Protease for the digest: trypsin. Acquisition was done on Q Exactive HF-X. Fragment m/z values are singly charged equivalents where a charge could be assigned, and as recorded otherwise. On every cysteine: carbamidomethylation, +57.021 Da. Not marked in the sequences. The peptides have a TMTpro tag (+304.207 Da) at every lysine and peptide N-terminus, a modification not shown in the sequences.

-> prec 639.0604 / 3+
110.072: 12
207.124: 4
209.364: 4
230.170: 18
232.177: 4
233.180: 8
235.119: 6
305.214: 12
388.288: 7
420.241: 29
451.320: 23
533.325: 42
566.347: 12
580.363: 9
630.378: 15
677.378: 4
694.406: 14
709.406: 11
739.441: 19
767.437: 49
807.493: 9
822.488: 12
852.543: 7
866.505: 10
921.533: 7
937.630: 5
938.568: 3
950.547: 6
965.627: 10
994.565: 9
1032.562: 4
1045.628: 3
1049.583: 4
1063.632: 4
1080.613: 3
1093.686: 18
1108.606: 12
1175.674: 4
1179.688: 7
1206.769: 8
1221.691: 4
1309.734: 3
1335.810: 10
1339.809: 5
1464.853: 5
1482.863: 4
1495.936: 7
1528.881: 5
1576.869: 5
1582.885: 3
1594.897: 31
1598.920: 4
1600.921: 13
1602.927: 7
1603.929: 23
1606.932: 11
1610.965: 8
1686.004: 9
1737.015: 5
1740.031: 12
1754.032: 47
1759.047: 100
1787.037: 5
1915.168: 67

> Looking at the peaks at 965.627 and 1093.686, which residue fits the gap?
The step is 128.059; glutamine (Q) has residue mass 128.059 and matches it.

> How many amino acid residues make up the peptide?
It contains 8 residues.

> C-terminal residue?
K, that is, lysine.

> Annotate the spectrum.
tag ion at 305.214, b1 at 420.241, y1 at 451.320, y2 at 580.363, y3 at 709.406, y4 at 822.488, b2 at 852.543, a3 at 937.630, y5 at 950.547, b3 at 965.627, y6-H2O at 1045.628, y6 at 1063.632, b4 at 1093.686, b5 at 1206.769, b6 at 1335.810, b7 at 1464.853, y7 at 1495.936, parent at 1915.168

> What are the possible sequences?
DKLQLEEK (very strong)

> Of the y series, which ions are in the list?
y1, y2, y3, y4, y5, y6 and y7.

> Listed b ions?
b1, b2, b3, b4, b5, b6 and b7.

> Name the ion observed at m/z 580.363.
At m/z 580.363 the ion is y2, which denotes the last 2 residues (EK), charge 1+.